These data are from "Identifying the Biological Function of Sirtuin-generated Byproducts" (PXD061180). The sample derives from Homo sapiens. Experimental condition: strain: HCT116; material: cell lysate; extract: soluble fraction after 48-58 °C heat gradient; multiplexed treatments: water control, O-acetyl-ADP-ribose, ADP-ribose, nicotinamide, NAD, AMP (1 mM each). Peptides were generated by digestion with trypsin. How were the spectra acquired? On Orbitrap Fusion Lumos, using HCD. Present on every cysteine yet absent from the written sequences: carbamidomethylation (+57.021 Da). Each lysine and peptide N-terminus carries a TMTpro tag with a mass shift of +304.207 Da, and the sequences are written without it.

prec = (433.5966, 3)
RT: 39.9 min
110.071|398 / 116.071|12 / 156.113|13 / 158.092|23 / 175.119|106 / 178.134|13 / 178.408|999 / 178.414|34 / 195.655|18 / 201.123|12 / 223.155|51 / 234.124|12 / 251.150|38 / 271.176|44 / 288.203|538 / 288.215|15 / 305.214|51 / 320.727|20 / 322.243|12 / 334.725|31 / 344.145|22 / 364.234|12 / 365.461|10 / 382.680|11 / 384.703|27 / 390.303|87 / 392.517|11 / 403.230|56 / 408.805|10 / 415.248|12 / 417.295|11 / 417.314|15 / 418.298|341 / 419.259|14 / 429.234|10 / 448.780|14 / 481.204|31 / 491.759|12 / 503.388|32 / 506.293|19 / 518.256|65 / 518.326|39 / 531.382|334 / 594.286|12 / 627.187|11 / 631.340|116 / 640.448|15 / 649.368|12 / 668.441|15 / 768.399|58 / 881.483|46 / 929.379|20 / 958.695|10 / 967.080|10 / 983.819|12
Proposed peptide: ILHIDDIR, near certain
Mods: only the fixed ones
Error: +0.1 ppm
Share of listed intensity explained: 65%
Backbone bonds with an ion: 7 of 7
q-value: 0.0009
Species: Homo sapiens
Precursor neutral mass: 1297.768 Da
Ions assigned:
175.119  y1
288.203  y2
403.230  y3
518.256  y4
631.340  y5
768.399  y6
384.703  y6^2
881.483  y7
418.298  b1
531.382  b2
668.441  b3
334.725  b3^2
448.780  b5^2
506.293  b6^2
158.092  y1-17
271.176  y2-17
390.303  a1
503.388  a2
640.448  a3
223.155  internal LH-28
251.150  internal LH
344.145  internal IDD
364.234  internal LHI
481.204  internal HIDD
110.071  immonium H
305.214  whole tag